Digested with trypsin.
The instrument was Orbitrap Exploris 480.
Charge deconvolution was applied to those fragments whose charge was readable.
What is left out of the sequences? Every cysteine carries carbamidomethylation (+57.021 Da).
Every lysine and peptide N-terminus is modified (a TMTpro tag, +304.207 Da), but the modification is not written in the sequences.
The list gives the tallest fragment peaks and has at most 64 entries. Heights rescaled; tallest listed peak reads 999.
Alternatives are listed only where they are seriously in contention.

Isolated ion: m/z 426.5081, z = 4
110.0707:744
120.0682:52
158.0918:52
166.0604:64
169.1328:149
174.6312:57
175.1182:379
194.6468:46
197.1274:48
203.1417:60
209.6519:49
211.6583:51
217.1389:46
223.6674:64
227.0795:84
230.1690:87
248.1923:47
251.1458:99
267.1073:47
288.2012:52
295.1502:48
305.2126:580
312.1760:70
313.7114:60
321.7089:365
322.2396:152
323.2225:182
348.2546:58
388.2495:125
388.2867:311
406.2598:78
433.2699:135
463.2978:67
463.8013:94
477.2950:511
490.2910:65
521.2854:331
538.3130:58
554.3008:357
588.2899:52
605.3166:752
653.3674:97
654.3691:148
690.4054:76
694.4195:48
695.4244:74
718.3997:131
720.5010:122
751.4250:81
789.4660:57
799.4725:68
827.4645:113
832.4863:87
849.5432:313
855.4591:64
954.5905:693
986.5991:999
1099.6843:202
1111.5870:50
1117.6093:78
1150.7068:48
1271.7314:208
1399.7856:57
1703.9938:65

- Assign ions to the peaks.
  [(110.0707, "imm(H)"), (305.2126, "tag ion"), (477.2950, "b3²⁺"), (175.1182, "y1"), (554.3008, "y4"), (521.2854, "b2"), (653.3674, "y5"), (406.2598, "b1"), (312.1760, "y2"), (158.0918, "y1-NH3"), (295.1502, "y2-NH3")]

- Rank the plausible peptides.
  #1 TDKPVELHR (secure)

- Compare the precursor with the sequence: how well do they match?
  m/z calculated: 426.5079. Resulting error: +0.6 ppm.

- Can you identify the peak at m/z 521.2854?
  m/z 521.2854 is b2: the first 2 residues (TD), charge 1+.

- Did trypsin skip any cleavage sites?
  Zero missed sites.